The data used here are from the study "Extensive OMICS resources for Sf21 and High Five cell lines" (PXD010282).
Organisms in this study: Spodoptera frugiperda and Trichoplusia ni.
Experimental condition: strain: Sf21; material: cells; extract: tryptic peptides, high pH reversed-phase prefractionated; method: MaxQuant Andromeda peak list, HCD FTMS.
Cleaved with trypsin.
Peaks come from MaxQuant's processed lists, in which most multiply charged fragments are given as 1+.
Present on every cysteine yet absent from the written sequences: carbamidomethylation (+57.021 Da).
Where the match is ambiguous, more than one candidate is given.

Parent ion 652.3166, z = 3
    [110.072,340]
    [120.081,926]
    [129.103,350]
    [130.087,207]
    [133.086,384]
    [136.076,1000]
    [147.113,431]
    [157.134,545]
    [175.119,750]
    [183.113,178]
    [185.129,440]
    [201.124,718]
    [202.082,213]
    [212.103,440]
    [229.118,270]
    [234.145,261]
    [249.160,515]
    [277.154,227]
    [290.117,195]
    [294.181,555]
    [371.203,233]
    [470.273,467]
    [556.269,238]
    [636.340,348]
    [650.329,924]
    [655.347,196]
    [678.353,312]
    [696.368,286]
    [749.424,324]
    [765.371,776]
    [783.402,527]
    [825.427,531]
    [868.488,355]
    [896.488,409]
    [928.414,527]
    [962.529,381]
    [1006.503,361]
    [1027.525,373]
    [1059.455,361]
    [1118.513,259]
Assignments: 120.081 (b2-17^2), 136.076 (imm Y), 175.119 (y1), 183.113 (internal SI-18), 201.124 (internal SI), 371.203 (b3), 470.273 (b4), 650.329 (y5), 678.353 (b6-18), 696.368 (b6), 783.402 (b7), 868.488 (a8), 896.488 (b8), 928.414 (y7), 1027.525 (b9), 1059.455 (y8)
Match: RVDVPESIMYDFVNDR 99%
Precursor neutral mass: 1953.928 Da; Stretches of unproven order: R1-D3, P5-E6, Y10-D11, F12-D15